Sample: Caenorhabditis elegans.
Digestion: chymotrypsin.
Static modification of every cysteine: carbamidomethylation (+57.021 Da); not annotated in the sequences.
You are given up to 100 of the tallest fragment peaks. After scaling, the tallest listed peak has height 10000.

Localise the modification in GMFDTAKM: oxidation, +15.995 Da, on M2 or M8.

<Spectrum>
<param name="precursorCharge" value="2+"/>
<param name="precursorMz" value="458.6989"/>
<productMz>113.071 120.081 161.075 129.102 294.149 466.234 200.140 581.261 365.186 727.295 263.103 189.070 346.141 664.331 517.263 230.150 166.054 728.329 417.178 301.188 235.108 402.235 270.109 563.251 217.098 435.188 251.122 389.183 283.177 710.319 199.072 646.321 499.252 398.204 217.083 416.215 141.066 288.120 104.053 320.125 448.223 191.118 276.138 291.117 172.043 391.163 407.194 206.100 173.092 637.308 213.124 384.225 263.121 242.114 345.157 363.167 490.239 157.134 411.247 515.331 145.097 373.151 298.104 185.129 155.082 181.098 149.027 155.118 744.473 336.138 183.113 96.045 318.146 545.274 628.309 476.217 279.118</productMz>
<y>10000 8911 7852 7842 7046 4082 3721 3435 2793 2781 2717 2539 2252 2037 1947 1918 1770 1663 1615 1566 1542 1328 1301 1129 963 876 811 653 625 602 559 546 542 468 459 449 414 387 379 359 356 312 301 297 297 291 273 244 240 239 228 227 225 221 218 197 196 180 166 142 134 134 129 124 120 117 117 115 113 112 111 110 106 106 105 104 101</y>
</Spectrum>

Take y2 at 294.149, y4 at 466.234 and y5 at 581.261: this evidence fits M8 and not M2. The modification is assigned to M8: GMFDTAKM[Oxidation].

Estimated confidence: 0.99
Matched peaks: {"M immonium": 104.053, "F immonium": 120.081, "internal-TA-CO": 145.097, "internal-TA-H2O": 155.082, "a2": 161.075, "y1": 166.054, "internal-TA": 173.092, "b2": 189.070, "internal-DT-H2O": 199.072, "internal-AK": 200.140, "internal-DT": 217.083, "y2-CH4SO": 230.150, "internal-FD-CO": 235.108, "internal-MF-CO": 251.122, "internal-FD": 263.103, "internal-DTA-H2O": 270.109, "y2-H2O": 276.138, "internal-MF": 279.118, "internal-DTA": 288.120, "y2": 294.149, "y3-CH4SO": 301.188, "b3": 336.138, "y3": 365.186, "y4-CH4SO": 402.235, "internal-DTAK": 416.215, "internal-FDTA": 435.188, "y4-H2O": 448.223, "y4": 466.234, "y5-CH4SO": 517.263, "y5-H2O": 563.251, "y5": 581.261, "y6-CH4SO": 664.331, "y6-H2O": 710.319, "y6": 728.329}